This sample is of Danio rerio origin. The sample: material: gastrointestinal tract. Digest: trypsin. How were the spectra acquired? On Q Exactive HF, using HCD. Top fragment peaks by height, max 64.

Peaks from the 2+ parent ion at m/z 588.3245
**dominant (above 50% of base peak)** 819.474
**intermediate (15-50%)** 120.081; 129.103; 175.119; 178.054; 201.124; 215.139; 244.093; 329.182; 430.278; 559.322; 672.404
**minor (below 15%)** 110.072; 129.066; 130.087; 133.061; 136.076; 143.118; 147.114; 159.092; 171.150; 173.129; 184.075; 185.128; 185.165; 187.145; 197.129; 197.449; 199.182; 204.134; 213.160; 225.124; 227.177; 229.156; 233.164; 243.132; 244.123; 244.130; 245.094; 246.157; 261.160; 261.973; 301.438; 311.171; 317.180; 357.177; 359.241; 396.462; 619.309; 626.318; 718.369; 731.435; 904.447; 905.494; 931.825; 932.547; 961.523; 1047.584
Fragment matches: 175.119 [y1 +R], 246.157 [y2 +A], 359.241 [y3 +L], 430.278 [y4 +A], 559.322 [y5 +E], 672.404 [y6 +L], 819.474 [y7 +F], 1047.584 [y9 +DI], 129.066 [b2 +GA], 244.093 [b3 +D], 357.177 [b4 +I], 329.182 [a4], 185.128 [int(AL)], 215.139 [int(LE-CO)], 225.124 [int(LE-H2O)], 233.164 [int(IF-CO)], 243.132 [int(LE)], 261.160 [int(IF)], 120.081 [F immonium]
Likeliest peptide: GADIFLEALAR
Reliability: secure, 99%
PTMs: none
Mass error: -0.1 ppm
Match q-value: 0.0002
From protein: Glycogen [starch] synthase (gys1, Q7SYB8)
Position in protein: 338-348
Protein's organism: Danio rerio
Stretches of unproven order: G1-A2